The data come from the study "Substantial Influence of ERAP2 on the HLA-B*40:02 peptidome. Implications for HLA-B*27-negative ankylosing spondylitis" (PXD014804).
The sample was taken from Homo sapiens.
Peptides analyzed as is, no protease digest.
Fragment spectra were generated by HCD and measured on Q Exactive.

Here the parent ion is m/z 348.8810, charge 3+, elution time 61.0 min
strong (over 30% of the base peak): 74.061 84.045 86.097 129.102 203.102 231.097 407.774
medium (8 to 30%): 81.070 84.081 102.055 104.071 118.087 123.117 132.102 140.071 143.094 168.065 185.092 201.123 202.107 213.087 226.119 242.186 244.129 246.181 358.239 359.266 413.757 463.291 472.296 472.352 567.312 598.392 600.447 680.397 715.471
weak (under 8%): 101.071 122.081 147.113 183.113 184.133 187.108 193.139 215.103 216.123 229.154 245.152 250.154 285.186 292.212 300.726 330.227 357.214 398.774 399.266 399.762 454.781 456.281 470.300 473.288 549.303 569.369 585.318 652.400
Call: TEVDKILKV
Chance of being right: 0.99
Mods: none; Theoretical neutral mass: 1043.6227 Da; Backbone bonds with an ion: 8 of 8; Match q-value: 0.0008; Source protein: Probable ATP-dependent RNA helicase DDX47 (DDX47, Q9H0S4); Protein positions: 186-194; Neutral mass: 1043.621 Da; Residues whose order the peaks leave open: none
Peaks accounted for: 74.061 is a1+ | 203.102 is a2+ | 86.097 is imm. L/I | 84.045 is imm. E-H2O | 407.774 is y7++ | 231.097 is b2+ | 84.081 is imm. K-NH3 | 715.471 is y6+ | 463.291 is y8-H2O++ | 246.181 is y2+ | 118.087 is y1+ | 359.266 is y3+ | 242.186 is internal KI | 244.129 is internal DK | 358.239 is y6++ | 102.055 is imm. E | 600.447 is y5+ | 472.296 is y8++ | 213.087 is b2-H2O+ | 472.352 is y4+ | 300.726 is y5++ | 456.281 is internal VDKI | 470.300 is internal DKIL | 399.266 is y7-NH3++ | 187.108 is internal VD-CO | 215.103 is internal VD | 357.214 is internal DKI | 292.212 is y5-NH3++ | 229.154 is y2-NH3+